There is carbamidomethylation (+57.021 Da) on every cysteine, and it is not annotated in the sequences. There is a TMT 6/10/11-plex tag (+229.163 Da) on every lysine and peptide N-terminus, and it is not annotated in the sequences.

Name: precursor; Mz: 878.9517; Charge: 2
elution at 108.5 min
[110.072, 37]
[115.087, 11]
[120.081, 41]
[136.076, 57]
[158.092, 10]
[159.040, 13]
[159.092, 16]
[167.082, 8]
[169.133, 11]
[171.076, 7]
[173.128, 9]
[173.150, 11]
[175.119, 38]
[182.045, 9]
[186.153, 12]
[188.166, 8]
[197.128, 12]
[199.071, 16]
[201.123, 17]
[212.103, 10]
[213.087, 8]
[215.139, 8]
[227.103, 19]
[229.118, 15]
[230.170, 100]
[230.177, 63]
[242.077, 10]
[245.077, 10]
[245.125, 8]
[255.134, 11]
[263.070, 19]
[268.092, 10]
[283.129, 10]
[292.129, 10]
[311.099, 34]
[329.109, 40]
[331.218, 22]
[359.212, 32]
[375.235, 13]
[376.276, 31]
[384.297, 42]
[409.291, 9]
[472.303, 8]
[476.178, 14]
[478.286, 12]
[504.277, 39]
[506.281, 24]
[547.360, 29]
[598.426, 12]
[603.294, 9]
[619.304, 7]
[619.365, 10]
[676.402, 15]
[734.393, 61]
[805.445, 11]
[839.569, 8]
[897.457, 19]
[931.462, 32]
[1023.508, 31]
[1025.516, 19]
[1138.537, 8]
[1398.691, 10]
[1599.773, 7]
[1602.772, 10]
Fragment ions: 120.081 immonium F; 136.076 immonium Y; 158.092 y1-NH3; 175.119 y1; 230.170 intact tag; 245.125 y2-NH3; 331.218 a1; 359.212 b1; 375.235 y3; 478.286 a2; 504.277 y4; 506.281 b2; 619.304 y5; 619.365 b3; 734.393 b4; 897.457 b5; 1023.508 y8; 1025.516 b6; 1138.537 y9; 1398.691 y11
Possible sequences:
* EFLDYQLDELSR	high, 99%
Chemical formula: C76[13C]4H122N17[15N]O26 | Calculated monoisotopic mass: 1755.8882 Da | Precursor error: +0.4 ppm | Explained intensity: 44% | Observed mass: 1755.889 Da

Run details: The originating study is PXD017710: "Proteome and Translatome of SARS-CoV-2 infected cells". The sample was sourced from Homo sapiens. Human cells were infected with SARS-CoV-2 and their proteome and translatome were profiled at 2, 6, 10 and 24 hours after infection. Samples were multiplexed with TMT labelling, with a bridge channel of control sample, and the pooled multiplex was fractionated by high-pH reversed-phase chromatography. Sample details: run type: fraction series; material: cells; fraction: 2. Proteolysis: trypsin. MS instrument: Q Exactive HF | fragmentation: HCD.